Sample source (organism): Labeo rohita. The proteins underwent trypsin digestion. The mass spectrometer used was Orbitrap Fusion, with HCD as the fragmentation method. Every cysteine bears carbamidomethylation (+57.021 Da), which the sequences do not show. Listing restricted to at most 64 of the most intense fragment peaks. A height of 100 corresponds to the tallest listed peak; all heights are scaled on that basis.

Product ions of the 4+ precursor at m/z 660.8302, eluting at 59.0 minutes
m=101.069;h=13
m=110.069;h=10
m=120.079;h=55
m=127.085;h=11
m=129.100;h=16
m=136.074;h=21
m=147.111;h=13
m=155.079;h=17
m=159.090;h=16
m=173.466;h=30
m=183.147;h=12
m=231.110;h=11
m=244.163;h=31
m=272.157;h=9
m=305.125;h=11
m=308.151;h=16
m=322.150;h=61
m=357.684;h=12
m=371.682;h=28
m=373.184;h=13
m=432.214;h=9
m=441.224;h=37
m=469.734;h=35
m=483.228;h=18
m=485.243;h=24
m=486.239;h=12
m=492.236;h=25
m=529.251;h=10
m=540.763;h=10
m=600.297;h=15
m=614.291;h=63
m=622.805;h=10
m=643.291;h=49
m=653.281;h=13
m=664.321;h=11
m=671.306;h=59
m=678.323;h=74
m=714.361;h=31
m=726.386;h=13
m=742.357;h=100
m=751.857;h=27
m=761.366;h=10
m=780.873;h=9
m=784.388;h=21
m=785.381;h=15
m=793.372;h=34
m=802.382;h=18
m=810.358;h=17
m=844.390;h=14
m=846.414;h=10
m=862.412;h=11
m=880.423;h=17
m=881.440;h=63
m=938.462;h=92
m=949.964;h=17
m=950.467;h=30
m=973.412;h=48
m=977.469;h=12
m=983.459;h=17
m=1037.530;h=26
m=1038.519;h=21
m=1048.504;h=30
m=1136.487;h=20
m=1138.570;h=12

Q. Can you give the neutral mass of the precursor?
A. It comes to 2639.292 Da, via (m/z − 1.00728) × 4.

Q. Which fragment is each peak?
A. y1 +K (147.111) | y5 (485.243) | y6 +E (614.291) | y7 +G (671.306) | y8 +L (784.388) | y9 +P (881.440) | y9^2 (441.224) | y10 +G (938.462) | y10^2 (469.734) | y11 +V (1037.530) | y12 +T (1138.570) | y19^2 (949.964) | b5 (643.291) | b5^2 (322.150) | b6 +V (742.357) | b6^2 (371.682) | b9 +PGS (983.459) | b9^2 (492.236) | b10^2 +P (540.763) | b12^2 +FQ (678.323) | b13^2 +F (751.857) | b14^2 +T (802.382) | b16^2 +VG (880.423) | y1-18 (129.100) | y9-18^2 (432.214) | b9-18^2 (483.228) | b14-18^2 (793.372) | a6 (714.361) | int(PG-28) (127.085) | int(PG) (155.079) | int(PFQ) (373.184) | imm(Q) (101.069) | imm(H) (110.069) | imm(F) (120.079) | imm(Y) (136.074) | y19^2 iso1 (950.467)

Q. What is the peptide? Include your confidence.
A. YRGEHVPGSPFQFTVGPLGEGGSHK
P(correct): 99%
Competing matches: none found

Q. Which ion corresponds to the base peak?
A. Peak at m/z 742.357, assigned b6: the first 6 residues (YRGEHV), charge 1+.

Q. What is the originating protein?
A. Filamin-C (H4Q32_018069, A0ABQ8LBE8), residues 2316 to 2340; it is shared, with other genes numbering 1.

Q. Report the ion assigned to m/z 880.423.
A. Peak m/z 880.423 -> b16^2: the first 16 residues (YRGEHVPGSPFQFTVG), charge 2+.

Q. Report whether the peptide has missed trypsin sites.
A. The enzyme failed to cut after R2, giving a count of 1.